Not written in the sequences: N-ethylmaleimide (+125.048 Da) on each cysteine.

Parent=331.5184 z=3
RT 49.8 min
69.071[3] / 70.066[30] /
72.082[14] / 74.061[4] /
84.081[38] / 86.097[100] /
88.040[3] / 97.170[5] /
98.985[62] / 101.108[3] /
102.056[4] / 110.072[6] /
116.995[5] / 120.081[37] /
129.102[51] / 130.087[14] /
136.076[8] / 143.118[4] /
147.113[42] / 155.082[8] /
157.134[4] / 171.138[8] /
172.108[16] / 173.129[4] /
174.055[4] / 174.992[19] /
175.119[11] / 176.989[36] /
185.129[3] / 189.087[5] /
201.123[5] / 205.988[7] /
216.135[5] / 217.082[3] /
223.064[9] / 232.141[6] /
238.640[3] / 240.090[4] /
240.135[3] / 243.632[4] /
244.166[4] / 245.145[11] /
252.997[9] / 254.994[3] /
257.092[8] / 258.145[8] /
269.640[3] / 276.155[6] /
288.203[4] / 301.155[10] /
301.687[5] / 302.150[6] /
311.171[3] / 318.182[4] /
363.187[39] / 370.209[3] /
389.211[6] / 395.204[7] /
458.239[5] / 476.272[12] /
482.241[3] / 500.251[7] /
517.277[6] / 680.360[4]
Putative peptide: SKPGFLSEK
Confidence: confident
Chemical formula: C45H73N11O14
Precursor mass error: -0.5 ppm
Explained intensity: 59%
Backbone bonds with an ion: 7 of 8
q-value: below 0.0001
Neutral mass: 991.533 Da
Ion assignments: 70.066: imm. P, 74.061: y1++, 84.081: imm. K-NH3, 86.097: imm. L/I, 101.108: imm. K, 102.056: imm. E, 120.081: imm. F, 129.102: y1-H2O, 130.087: y1-NH3, 147.113: y1, 155.082: int(PG), 173.129: int(LS-CO), 189.087: int(SE-CO), 201.123: int(LS), 216.135: b2, 217.082: int(SE), 238.640: y4++, 258.145: y2-H2O, 276.155: y2, 302.150: int(PGF), 318.182: int(GFL), 363.187: y3, 370.209: b4, 389.211: y7++, 476.272: y4, 500.251: b5-NH3, 517.277: b5, 680.360: y6

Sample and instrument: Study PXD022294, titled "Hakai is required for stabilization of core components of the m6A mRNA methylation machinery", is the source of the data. The analysed material came from Drosophila melanogaster. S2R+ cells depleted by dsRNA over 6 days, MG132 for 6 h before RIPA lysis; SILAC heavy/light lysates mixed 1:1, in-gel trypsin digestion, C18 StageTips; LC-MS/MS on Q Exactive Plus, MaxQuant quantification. Conditions of this sample: strain: S2R+; material: cells; genotype: control knockdown (lacZ dsRNA). Digestion: trypsin. Acquired on Q Exactive Plus with HCD.